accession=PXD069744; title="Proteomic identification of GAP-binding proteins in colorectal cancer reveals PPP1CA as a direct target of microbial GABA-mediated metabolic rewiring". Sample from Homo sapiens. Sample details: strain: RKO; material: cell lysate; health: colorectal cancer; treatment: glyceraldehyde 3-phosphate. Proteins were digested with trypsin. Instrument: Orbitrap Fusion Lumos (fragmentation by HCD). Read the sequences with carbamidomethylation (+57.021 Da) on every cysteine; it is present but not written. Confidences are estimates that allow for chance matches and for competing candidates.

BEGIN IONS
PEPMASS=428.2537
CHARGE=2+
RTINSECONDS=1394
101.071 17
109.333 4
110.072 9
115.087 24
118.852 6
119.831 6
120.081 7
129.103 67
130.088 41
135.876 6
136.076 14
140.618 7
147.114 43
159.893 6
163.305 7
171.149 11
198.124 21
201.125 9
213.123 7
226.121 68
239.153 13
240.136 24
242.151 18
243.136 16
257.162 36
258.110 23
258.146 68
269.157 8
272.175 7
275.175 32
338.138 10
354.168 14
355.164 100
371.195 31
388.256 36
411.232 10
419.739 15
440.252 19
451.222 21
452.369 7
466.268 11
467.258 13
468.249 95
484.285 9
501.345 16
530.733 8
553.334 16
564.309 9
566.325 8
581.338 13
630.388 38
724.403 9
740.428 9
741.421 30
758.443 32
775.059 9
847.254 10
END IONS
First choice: PQEIIQK, 98%
Elemental formula: C38H66N10O12
Calculated mass: 854.4862 Da
Backbone bonds with an ion: 6 of 6
Precursor neutral mass: 854.493 Da
Residues whose order the peaks leave open: none
Fragment assignments:
Imm-Q	101.071
y1-H2O	129.103
y1-NH3	130.088
y1	147.114
a2	198.124
b2	226.121
internal IQ	242.151
internal EI	243.136
y2-H2O	257.162
internal QE	258.110
y2-NH3	258.146
y2	275.175
b3-NH3	338.138
b3	355.164
internal QEI	371.195
y3	388.256
precursor-NH3++	419.739
a4	440.252
b4-NH3	451.222
b4	468.249
y4	501.345
b5-NH3	564.309
b5	581.338
y5	630.388
y6-H2O	740.428
y6-NH3	741.421
y6	758.443